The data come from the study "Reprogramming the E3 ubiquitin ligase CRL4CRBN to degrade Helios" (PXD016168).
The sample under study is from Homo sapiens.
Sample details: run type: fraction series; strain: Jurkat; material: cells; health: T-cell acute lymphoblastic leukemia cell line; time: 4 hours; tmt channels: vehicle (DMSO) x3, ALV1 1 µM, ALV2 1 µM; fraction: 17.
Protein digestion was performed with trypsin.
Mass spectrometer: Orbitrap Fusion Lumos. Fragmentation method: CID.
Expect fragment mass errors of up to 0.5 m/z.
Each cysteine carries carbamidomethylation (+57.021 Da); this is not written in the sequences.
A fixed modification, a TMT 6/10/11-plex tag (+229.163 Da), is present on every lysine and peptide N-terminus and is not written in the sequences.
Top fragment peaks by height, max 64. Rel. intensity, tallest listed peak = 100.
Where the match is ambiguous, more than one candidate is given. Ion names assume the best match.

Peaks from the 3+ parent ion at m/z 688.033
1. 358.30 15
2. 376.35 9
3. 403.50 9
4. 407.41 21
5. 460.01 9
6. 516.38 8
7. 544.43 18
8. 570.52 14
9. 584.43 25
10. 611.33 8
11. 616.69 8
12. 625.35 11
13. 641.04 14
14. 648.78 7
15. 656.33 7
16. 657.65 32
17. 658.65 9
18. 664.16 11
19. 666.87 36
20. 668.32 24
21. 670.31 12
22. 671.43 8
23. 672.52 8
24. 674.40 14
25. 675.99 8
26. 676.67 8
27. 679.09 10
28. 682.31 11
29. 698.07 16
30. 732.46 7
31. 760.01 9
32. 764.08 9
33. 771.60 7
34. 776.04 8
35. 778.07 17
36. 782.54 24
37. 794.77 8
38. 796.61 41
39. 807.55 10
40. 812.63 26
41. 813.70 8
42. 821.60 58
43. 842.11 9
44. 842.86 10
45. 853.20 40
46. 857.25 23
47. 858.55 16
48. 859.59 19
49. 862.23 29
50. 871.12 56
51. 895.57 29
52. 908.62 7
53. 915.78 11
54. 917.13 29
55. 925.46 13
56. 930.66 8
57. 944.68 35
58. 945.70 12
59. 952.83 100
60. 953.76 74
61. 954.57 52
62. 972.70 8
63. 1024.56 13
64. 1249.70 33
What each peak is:
mz,ion
358.30,b1+
407.41,b4++
516.38,a2+
544.43,b2+
584.43,b7++
625.35,y10++
641.04,b8++
657.65,b3+
658.65,b3+ 13C
668.32,y5+
682.31,precursor-H2O+++
698.07,b9++
760.01,y12++
778.07,b10++
782.54,y6+
796.61,b4-NH3+
812.63,b11-H2O++
821.60,b11++
853.20,y13++
862.23,b12-H2O++
871.12,b12++
895.57,y7+
944.68,b13++
1024.56,y8+
1249.70,y10+
Best hit: QWLRPQEINCSVFR - 99%
Modifications: only the fixed ones | Chemical formula: C89[13C]4H145N26[15N]O24S | Intensity explained: 49% | Backbone bonds with an ion: 12 of 13 | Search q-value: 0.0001 | Source protein: Calpain-15 (CAPN15, O75808) | Residues: 514-527 | Protein's organism: Homo sapiens | Precursor neutral mass: 2061.077 Da